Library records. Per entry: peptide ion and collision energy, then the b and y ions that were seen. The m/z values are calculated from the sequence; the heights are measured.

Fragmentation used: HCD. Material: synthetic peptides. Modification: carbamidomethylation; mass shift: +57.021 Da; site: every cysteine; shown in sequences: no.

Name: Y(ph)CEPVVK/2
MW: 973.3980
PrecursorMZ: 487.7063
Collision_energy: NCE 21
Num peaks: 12
147.113 89 y1
246.181 34 y2
345.250 4 y3
366.191 8 y6^2+
404.068 75 b2
442.302 100 y4
533.110 34 b3
571.345 95 y5
630.163 3 b4
729.231 20 b5
731.376 17 y6
828.300 64 b6

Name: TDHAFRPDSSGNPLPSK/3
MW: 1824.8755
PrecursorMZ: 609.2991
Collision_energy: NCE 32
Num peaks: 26
147.113 13 y1
217.082 4 b2
234.145 17 y2
331.198 97 y3
354.141 15 b3
364.677 2 b6^2+
425.178 7 b4
444.282 1 y4
470.717 4 b8^2+
541.334 5 y5
557.749 2 b10^2+
572.246 2 b5
586.260 9 b11^2+
627.826 2 y12^2+
643.281 100 b12^2+
691.808 19 b13^2+
701.360 14 y13^2+
728.347 4 b6
736.878 26 y14^2+
748.350 7 b14^2+
805.408 9 y15^2+
862.921 1 y16^2+
886.463 4 y9
1098.543 2 y11
1171.513 2 b11
1285.556 12 b12

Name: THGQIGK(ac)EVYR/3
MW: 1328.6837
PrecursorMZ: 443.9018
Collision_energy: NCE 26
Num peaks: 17
175.119 23 y1
219.129 1 y3^2+
239.114 22 b2
296.135 7 b3
338.182 34 y2
368.703 12 y5^2+
382.706 3 b7^2+
397.214 4 y6^2+
424.194 47 b4
437.251 50 y3
537.278 20 b5
566.293 100 y4
594.299 15 b6
736.399 15 y5
764.405 7 b7
793.420 15 y6
893.448 3 b8

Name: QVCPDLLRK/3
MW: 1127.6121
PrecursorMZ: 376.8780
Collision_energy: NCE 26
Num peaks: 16
147.113 6 y1
208.653 3 y3^2+
228.134 4 b2
265.195 37 y4^2+
303.214 12 y2
322.708 5 y5^2+
371.235 100 y6^2+
388.165 3 b3
416.298 46 y3
451.250 64 y7^2+
491.761 5 b8^2+
500.784 2 y8^2+
529.382 37 y4
600.245 1 b5
644.409 33 y5
741.462 28 y6

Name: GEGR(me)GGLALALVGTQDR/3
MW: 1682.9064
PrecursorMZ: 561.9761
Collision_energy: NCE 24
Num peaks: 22
175.119 2 y1
290.146 2 y2
338.175 10 y6^2+
356.690 3 b8^2+
394.717 5 y7^2+
413.233 9 b9^2+
418.204 4 y3
430.235 2 y8^2+
448.751 48 b10^2+
505.293 43 b11^2+
519.252 14 y4
554.827 11 b12^2+
576.274 100 y5
583.338 3 b13^2+
641.337 2 b7
675.342 47 y6
712.374 10 b8
788.426 15 y7
825.458 9 b9
859.463 6 y8
896.495 31 b10
1009.579 17 b11

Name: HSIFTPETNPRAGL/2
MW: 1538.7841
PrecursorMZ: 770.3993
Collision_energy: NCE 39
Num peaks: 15
189.123 1 y2
225.098 100 b2
338.182 17 b3
416.262 2 y4
485.251 3 b4
513.314 24 y5
586.298 3 b5
627.357 11 y6
728.405 23 y7
857.448 5 y8
954.500 60 y9
1055.548 15 y10
1202.616 35 y11
1315.700 18 y12
1402.733 20 y13

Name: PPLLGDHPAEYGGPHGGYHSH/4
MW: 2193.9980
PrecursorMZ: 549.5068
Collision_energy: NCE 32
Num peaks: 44
156.077 100 y1
195.113 3 b2
243.109 43 y2
308.197 3 b3
365.698 21 b7^2+
380.168 7 y3
414.224 4 b8^2+
421.281 5 b4
446.196 5 y8^2+
449.743 12 b9^2+
474.707 6 y9^2+
478.302 3 b5
489.213 63 y14^3+
503.218 12 y10^2+
514.264 18 b10^2+
534.899 5 y15^3+
551.599 3 b17^3+
584.750 20 y11^2+
592.249 10 y17^3+
593.329 47 b6
595.796 4 b11^2+
600.253 7 y5
605.953 3 b18^3+
629.943 32 y18^3+
649.271 25 y12^2+
651.639 7 b19^3+
652.817 18 b13^2+
657.274 33 y6
667.638 20 y19^3+
680.650 8 b20^3+
684.789 35 y13^2+
699.989 44 y20^3+
730.388 53 b7
733.316 48 y14^2+
769.873 3 b15^2+
794.333 10 y7
801.845 9 y15^2+
826.894 3 b17^2+
859.359 3 y16^2+
887.869 6 y17^2+
891.386 5 y8
908.426 9 b18^2+
944.411 10 y18^2+
1005.429 7 y10

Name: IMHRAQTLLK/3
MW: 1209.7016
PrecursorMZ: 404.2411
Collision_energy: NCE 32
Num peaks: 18
147.113 100 y1
187.144 4 y3^2+
245.132 5 b2
260.197 40 y2
369.197 16 b6^2+
373.281 6 y3
415.266 7 y7^2+
419.721 45 b7^2+
474.329 2 y4
476.263 7 b8^2+
483.796 63 y8^2+
538.292 2 b4
549.316 60 y9^2+
673.424 3 y6
829.525 3 y7
838.435 38 b7
951.519 19 b8
966.584 2 y8

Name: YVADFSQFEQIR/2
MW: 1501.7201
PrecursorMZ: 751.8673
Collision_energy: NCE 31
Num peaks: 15
175.119 17 y1
263.139 63 b2
288.203 7 y2
334.176 7 b3
416.262 14 y3
449.203 10 b4
545.304 16 y4
596.271 1 b5
692.373 29 y5
820.431 20 y6
907.463 57 y7
1054.532 43 y8
1169.559 36 y9
1240.596 100 y10
1339.664 4 y11